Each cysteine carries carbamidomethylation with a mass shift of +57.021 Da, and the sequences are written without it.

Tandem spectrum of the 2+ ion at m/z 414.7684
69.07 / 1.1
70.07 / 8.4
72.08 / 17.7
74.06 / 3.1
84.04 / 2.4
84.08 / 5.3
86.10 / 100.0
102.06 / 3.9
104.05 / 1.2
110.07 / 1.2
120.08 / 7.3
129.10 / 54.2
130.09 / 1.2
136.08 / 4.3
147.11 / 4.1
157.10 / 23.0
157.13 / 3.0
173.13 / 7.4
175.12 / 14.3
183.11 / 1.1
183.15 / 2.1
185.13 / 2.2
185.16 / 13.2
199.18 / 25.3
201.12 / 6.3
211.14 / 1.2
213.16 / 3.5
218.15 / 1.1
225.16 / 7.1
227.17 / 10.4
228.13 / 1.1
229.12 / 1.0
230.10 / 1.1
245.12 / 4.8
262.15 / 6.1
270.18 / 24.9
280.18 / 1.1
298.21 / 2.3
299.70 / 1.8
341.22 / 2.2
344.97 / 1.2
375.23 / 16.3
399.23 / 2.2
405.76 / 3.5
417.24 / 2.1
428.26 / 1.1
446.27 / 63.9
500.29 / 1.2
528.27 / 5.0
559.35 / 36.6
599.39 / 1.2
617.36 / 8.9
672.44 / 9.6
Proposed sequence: GVLLAISR [0.99]
Mods: none
Calculated mass: 827.5229 Da
Precursor mass error: -0.8 ppm
Intensity explained: 84%
Bonds covered: 6 of 7
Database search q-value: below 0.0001
Organism: Nasonia vitripennis
Neutral mass: 827.522 Da
Peak assignments:
| m/z | ion |
|---|---|
| 72.08 | Imm-V |
| 86.10 | Imm-L/I |
| 129.10 | a2 |
| 157.10 | b2 |
| 157.13 | internal LA-CO |
| 173.13 | internal IS-CO |
| 175.12 | y1 |
| 183.11 | internal IS-H2O |
| 185.13 | internal LA |
| 185.16 | internal VL-CO |
| 199.18 | internal LL-CO |
| 201.12 | internal IS |
| 213.16 | internal VL |
| 227.17 | internal LL |
| 245.12 | y2-NH3 |
| 262.15 | y2 |
| 270.18 | b3 |
| 280.18 | y5++ |
| 298.21 | internal LLA |
| 375.23 | y3 |
| 405.76 | precursor-H2O++ |
| 428.26 | y4-H2O |
| 446.27 | y4 |
| 559.35 | y5 |
| 672.44 | y6 |

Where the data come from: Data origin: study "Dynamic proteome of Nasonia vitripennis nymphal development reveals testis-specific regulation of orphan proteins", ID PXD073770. This one is from Nasonia vitripennis. The enzyme used for digestion was trypsin. The instrument used was Q Exactive HF.